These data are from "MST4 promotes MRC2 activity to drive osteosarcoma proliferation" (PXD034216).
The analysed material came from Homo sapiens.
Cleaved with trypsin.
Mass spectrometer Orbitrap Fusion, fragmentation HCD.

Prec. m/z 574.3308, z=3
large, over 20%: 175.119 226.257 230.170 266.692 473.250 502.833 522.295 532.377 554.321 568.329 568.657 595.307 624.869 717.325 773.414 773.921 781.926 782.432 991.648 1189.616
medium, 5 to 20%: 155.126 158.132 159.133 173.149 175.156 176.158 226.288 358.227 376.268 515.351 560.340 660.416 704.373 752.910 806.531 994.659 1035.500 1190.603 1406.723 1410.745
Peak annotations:
m/z 175.119: y1+ +R
m/z 532.377: y2+ +K(tmt)
m/z 266.692: y2++
m/z 502.833: y4++ +K(tmt)D
m/z 624.869: y6++ +ED
m/z 358.227: b1+ +(tmt)-Q
m/z 473.250: b2+ +D
m/z 717.325: b4+ +ED
m/z 1189.616: b6+ +K(tmt)D
m/z 595.307: b6++
m/z 515.351: y2-NH3+
m/z 568.329: p-H2O+++
m/z 568.657: p-NH3+++
m/z 230.170: whole tag
Best candidate: (tmt)-QDEDK(tmt)DK(tmt)R
Match probability: 0.99
Not ruled out: none close
Mods: a TMT 6/10/11-plex tag on the N-terminus, a TMT 6/10/11-plex tag on K5 and a TMT 6/10/11-plex tag on K7
Elemental formula: C64[13C]12H128N17[15N]3O24
Calculated monoisotopic mass: 1719.9724 Da
Matched intensity: 53%
Bond coverage: 5 of 7